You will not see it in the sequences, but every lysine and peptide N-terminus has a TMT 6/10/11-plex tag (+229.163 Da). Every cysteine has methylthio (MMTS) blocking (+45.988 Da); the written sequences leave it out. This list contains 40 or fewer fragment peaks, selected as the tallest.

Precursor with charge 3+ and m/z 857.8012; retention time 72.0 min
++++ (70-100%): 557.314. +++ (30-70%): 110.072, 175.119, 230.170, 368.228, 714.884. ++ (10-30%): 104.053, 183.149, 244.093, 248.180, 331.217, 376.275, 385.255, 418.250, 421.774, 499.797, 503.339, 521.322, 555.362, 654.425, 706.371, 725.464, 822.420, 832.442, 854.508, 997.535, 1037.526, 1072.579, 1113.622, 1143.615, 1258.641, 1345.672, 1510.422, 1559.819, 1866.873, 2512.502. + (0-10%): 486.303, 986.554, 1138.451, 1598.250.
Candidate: RVVQSAQDLSDASMEAVGIPLR
Assignment confidence: high, 99%
Close rivals: n/a
PTMs: only the fixed ones
Formula: C106[13C]4H188N31[15N]O36S
Calculated mass: 2570.3689 Da
Precursor mass error: +5.0 ppm
Share of listed intensity explained: 62%
Source protein: Sorbin and SH3 domain containing 1 (SORBS1, A0A5F9CJZ8)
Residues: 366-387
Organism: Oryctolagus cuniculus
Explained peaks: y1 +R 175.119 | y3 +PL 385.255 | y5 +GI 555.362 | y6 +V 654.425 | y7 +A 725.464 | y8 +E 854.508 | y10 +SM 1072.579 | y11 +A 1143.615 | y12 +D 1258.641 | y13 +S 1345.672 | b7++ 499.797 | b8 +D 1113.622 | b8++ 557.314 | b11++ +LSD 714.884 | b18++ 1037.526 | y3-NH3 368.228 | b11-NH3++ 706.371 | internal-QD 244.093 | imm. M 104.053 | cleaved tag 230.170

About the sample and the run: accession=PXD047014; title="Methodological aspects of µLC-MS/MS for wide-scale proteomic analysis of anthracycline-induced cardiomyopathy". Taxonomy: Oryctolagus cuniculus. Digested with trypsin. Fragmentation: HCD; instrument: Q Exactive.